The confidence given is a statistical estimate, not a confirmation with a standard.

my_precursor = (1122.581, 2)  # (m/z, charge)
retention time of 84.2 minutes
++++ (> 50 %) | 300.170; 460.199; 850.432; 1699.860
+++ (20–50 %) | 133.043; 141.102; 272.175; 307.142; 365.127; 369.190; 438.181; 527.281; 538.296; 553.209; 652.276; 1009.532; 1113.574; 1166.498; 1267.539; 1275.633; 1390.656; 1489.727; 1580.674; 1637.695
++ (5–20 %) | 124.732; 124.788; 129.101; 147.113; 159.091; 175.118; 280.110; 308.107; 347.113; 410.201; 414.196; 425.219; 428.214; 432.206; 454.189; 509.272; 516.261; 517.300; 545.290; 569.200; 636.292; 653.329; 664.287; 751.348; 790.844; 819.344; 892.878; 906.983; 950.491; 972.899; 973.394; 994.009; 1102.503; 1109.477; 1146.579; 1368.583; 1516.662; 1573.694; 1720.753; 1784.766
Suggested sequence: TGVSSLPIVDEHGSLVDIYSR
Confidence in the match: 99%
Formula: C98H158N26O34 | Calculated monoisotopic mass: 2243.1434 Da | Explained intensity: 38% | Backbone bonds with an ion: 13 of 20
Explained peaks: [(175.12, "y1"), (425.22, "y3"), (538.30, "y4"), (653.33, "y5"), (1009.53, "y9"), (1146.58, "y10"), (1275.63, "y11"), (1390.66, "y12"), (1489.73, "y13"), (1699.86, "y15"), (850.43, "y15 2+"), (906.98, "y16 2+"), (950.49, "y17 2+"), (994.01, "y18 2+"), (432.21, "b5"), (545.29, "b6"), (636.29, "y5-NH3"), (414.20, "b5-H2O"), (527.28, "b6-H2O"), (517.30, "a6"), (1113.57, "parent-H2O 2+")]
Probable co-eluting peptide: IWC(cam)FGPDTTGPNMVVDM(ox)C(cam)K/2 at m/z 1122.48, with y1 147.11, b2 300.17, y2 307.14, b3 460.20, y4 569.20, b5 664.29, y9 1109.48, y10 1166.50, y11 1267.54, y12 1368.58, y14 1580.67, y15 1637.70, y16 1784.77

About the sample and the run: Derived from Marchantia polymorpha. Sample details: run type: fraction series; material: thallus with rhizoids; pooled conditions: Tak-1, Tak-2, Mpfer-1, Mpmri-1; extract: strong cation exchange fractionation; fraction: SCX fraction 8. The digesting enzyme was trypsin. Spectra were acquired by HCD fragmentation; the instrument was Q Exactive Plus.